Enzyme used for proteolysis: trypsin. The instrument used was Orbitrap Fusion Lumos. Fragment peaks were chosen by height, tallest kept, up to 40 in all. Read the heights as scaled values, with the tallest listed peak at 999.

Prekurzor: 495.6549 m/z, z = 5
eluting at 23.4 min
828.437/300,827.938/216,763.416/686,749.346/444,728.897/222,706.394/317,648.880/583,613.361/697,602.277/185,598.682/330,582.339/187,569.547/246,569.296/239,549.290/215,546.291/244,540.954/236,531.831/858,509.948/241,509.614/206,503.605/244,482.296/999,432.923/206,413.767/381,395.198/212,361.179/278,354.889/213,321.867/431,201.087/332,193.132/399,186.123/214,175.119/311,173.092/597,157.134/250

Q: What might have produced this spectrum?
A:
#1 AEGKSEFAENDAYVHATPLIRR (firm, 99%)

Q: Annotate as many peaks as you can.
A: a2 (173.092), y1 (175.119), internal GK (186.123), b2 (201.087), y8+++ (321.867), y9+++ (354.889), y7++ (413.767), y11+++ (432.923), y8++ (482.296), y9++ (531.831), b6 (602.277), y10++ (613.361), y11++ (648.880), y12++ (706.394), b7 (749.346), y13++ (763.416), y14++ (827.938), y14++ isotope (828.437)

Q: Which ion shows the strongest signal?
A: You are looking at y8++ at m/z 482.296, which corresponds to the last 8 residues (HATPLIRR), charge 2+.